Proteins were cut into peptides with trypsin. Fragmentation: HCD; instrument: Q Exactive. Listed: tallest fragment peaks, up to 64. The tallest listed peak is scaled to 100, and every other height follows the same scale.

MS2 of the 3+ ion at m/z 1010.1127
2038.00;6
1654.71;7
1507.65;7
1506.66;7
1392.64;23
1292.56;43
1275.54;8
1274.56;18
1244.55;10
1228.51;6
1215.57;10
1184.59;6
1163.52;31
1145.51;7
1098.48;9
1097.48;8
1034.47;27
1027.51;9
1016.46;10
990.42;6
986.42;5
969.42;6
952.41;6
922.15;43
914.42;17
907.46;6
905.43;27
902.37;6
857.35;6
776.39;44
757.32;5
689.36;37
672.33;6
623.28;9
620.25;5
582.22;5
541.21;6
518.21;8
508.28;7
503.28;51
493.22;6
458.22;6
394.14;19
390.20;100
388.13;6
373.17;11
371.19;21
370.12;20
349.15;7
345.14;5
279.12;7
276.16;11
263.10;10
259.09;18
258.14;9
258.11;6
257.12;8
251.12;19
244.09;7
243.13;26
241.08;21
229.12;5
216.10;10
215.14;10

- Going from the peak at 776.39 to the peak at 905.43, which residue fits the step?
  The interval measures 129.04 and matches glutamate (E), residue mass 129.04.

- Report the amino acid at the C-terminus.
  Lysine (K)

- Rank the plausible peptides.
  LEQSYGYQQFMFDVEEEESWINEK 0.99

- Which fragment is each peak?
  y2 (276.16), y3 (390.20), y4 (503.28), y5 (689.36), y6 (776.39), y7 (905.43), y8 (1034.47), y9 (1163.52), y10 (1292.56), y12 (1506.66), b2 (243.13), b3 (371.19), b4 (458.22), b8 (969.42), b9 (1097.48), b10 (1244.55), y2-H2O (258.14), y3-NH3 (373.17), y5-NH3 (672.33), y8-H2O (1016.46), y9-H2O (1145.51), y10-H2O (1274.56), y10-NH3 (1275.54), b8-NH3 (952.41), a2 (215.14), internal QS (216.10), internal VE (229.12), internal EE-H2O (241.08), internal NE (244.09), internal FM-CO (251.12), internal QQ (257.12), internal EQ (258.11), internal EE (259.09), internal FD (263.10), internal FM (279.12), internal EQS (345.14), internal GYQ (349.15), internal EEE-H2O (370.12), internal EEE (388.13), internal MFD (394.14), internal FMFD (541.21), b9 isotope (1098.48)

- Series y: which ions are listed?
  y2, y3, y4, y5, y6, y7, y8, y9, y10 and y12.

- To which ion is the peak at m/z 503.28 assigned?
  At m/z 503.28: y4, corresponding to the last 4 residues (INEK), charge 1+.